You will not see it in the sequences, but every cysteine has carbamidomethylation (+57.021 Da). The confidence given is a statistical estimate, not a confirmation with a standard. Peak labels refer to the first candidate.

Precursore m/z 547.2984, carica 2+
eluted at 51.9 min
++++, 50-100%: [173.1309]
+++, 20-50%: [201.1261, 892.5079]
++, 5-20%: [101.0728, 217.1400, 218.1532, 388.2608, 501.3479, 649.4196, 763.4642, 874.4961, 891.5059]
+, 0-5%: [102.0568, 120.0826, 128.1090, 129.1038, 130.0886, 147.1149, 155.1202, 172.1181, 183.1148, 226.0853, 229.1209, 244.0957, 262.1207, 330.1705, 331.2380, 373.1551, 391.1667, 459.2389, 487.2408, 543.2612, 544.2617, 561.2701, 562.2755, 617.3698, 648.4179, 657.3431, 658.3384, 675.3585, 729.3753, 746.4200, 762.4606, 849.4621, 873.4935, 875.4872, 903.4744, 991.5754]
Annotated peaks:
617.3698  y5
849.4621  y7 +TM
217.1400  a2
Top hit: MITMDTIIR
Reliability: 90%
PTMs: none
Theoretical neutral mass: 1092.5671 Da
Error: +13.8 ppm
Cleavages seen: 2 of 8
From protein: Peptide deformylase (def, A0AAW8RAZ5)
Protein positions: 1-9

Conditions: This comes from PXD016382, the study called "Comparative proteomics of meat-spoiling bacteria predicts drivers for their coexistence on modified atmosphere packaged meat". Experimental condition: material: bacterial cells; medium: meat simulation medium; time: exponential growth phase. Peptides were generated by digestion with trypsin. Spectra from Q Exactive HF-X, fragmentation method HCD.